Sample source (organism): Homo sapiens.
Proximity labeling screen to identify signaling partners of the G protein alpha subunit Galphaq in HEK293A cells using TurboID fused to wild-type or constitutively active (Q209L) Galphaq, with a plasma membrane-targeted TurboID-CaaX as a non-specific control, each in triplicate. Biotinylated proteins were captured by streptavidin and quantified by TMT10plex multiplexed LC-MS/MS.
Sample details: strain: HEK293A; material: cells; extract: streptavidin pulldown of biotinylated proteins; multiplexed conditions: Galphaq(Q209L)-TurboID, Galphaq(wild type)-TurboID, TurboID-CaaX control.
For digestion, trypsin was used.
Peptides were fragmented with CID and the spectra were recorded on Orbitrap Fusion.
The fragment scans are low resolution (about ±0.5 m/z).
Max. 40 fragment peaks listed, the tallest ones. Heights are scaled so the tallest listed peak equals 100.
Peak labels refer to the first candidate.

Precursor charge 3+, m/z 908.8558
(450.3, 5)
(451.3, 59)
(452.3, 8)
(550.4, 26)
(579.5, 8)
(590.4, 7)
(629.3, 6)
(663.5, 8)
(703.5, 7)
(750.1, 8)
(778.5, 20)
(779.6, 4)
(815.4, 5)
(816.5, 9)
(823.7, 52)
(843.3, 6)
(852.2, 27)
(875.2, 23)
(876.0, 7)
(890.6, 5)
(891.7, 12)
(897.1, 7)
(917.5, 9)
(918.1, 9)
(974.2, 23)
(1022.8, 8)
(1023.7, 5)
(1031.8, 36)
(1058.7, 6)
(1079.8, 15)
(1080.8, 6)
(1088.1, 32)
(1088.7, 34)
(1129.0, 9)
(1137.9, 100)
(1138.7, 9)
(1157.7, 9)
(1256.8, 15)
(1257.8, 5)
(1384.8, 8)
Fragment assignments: [(451.3, "y1"), (550.4, "y2"), (663.5, "y3"), (778.5, "y4"), (891.7, "y5"), (1079.8, "y7"), (590.4, "b3"), (703.5, "b4"), (816.5, "b5"), (1157.7, "b8"), (579.5, "b8^2"), (1256.8, "b9"), (1384.8, "b10"), (750.1, "b11^2"), (823.7, "b12^2"), (852.2, "b13^2"), (917.5, "b14^2"), (974.2, "b15^2"), (1031.8, "b16^2"), (1088.1, "b17^2"), (1137.9, "b18^2"), (1022.8, "b16-H2O^2 or y6"), (452.3, "y1 M+1"), (779.6, "y4 M+1"), (1080.8, "y7 M+1"), (1257.8, "b9 M+1")]
Candidate peptides:
1) [TMTpro]-DAVLLNNIVQNFGMLDLVK[TMTpro] - very strong
Modifications: a TMTpro tag on the N-terminus and a TMTpro tag on K19
Elemental formula: C111[13C]14H208N26[15N]4O34S
Intensity explained: 80%
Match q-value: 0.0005
Species: Homo sapiens
Measured neutral mass: 2723.546 Da
Order taken from the database: D1-V3, N6-I8